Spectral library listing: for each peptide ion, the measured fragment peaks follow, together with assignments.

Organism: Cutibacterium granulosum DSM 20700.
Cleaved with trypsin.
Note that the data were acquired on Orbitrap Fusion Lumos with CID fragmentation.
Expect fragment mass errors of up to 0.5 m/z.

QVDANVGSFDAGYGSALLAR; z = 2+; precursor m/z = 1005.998
368.9 9
397.3 19 b4-NH3
472.3 21 y4
473.3 13
511.3 19 b5-NH3
535.2 12
549.5 10
582.2 13
593.3 19
610.3 54 b6-NH3
623.3 9
627.2 17 b6
630.4 17 y6
634.2 15
642.3 16
667.3 10 b7-NH3
668.3 13
669.6 8
684.3 8 b7
687.5 64 y7
688.3 10 y7 iso1
692.4 9
737.2 11
742.3 11 y15^2+
755.2 14
780.5 12
799.8 12
860.6 11
907.5 32 y9
908.5 11 y9 iso1
946.5 10
978.5 20 y10
979.6 14 y10 iso1
985.0 10
987.9 13
988.8 47
997.3 57 parent-H2O^2+
998.3 27
1033.8 12
1093.6 35 y11
1094.9 18
1099.6 10
1104.2 20
1114.0 9
1200.8 19
1203.0 8
1240.7 20 y12
1241.6 22
1298.3 9
1310.8 10
1314.9 18
1324.5 10 b13
1327.8 33 y13
1328.6 12 y13 iso1
1348.7 11
1382.9 14
1384.9 75 y14
1385.8 100
1386.7 10
1442.9 9
1483.9 28 y15
1597.9 10 y16
1669.9 14
1766.9 15 y18-NH3
Probability correct: 99%

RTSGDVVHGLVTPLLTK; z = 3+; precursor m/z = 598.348
207.1 13
235.1 23
248.1 16 y2
336.3 11
348.2 23
383.2 10
407.3 19
426.9 41 b8^2+
433.3 20
455.3 52 b9^2+
461.2 15
492.2 22
497.7 10
503.3 19
508.5 10
511.9 38 b10^2+
514.3 17
515.4 12
517.3 54 b5
518.2 13 b5 iso1
520.3 43
521.2 12
536.9 17
540.0 70 y10^2+
561.4 24 b11^2+
571.4 24 y5
580.4 13
581.3 14
586.4 10
589.0 30
590.0 31
591.4 15
592.6 10
603.0 18 b12-H2O^2+
604.4 25
605.3 14
616.4 16 b6
619.4 9
639.2 54 y12^2+
640.0 11
667.8 62
672.5 46 y6
673.6 9 y6 iso1
674.4 11
675.3 51
676.4 28
687.4 9 a7 or y13-H2O^2+
693.5 9
715.5 100 b7
716.5 48 b7 iso1
717.5 15
724.3 25
771.6 46 y7
772.6 27 y7 iso1
780.9 63
788.5 29
789.7 10
815.1 23
860.5 13
864.5 9
883.6 10
884.6 19 y8
941.7 76 y9
942.6 29 y9 iso1
Probability correct: 99%

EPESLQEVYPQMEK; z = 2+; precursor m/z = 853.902
338.3 6 b3-H2O
381.4 8
407.2 19 y3
425.2 6 b4-H2O
480.4 7
520.2 22
521.3 7
540.4 7
551.3 8
556.3 7 b5
563.6 6
575.3 5
588.3 6
632.4 87 y5
633.3 14 y5 iso1
686.8 8
697.3 12
706.5 7
715.5 6
734.6 6
737.3 7
764.2 7
772.3 8
777.1 7
778.0 6
792.4 7
793.5 20
795.4 100 y6
796.5 31 y6 iso1
812.4 7
825.4 7
832.6 6
835.5 17
836.5 22
839.2 9
842.4 13
843.9 8
844.9 21 parent-H2O^2+
845.9 8
871.4 6
887.1 5
894.5 55 y7
895.5 23
912.6 12 b8
994.5 6
998.6 6
1010.6 5
1023.7 19 y8
1024.6 9 y8 iso1
1030.4 11
1057.6 19 b9-H2O
1058.6 16
1076.0 10
1079.7 6
1142.9 9
1151.7 29 y9
1152.5 10
1167.4 6
1168.3 10
1245.6 8
1279.7 7
1308.7 8
1414.8 6 b12-NH3
1415.9 9
Probability correct: 99%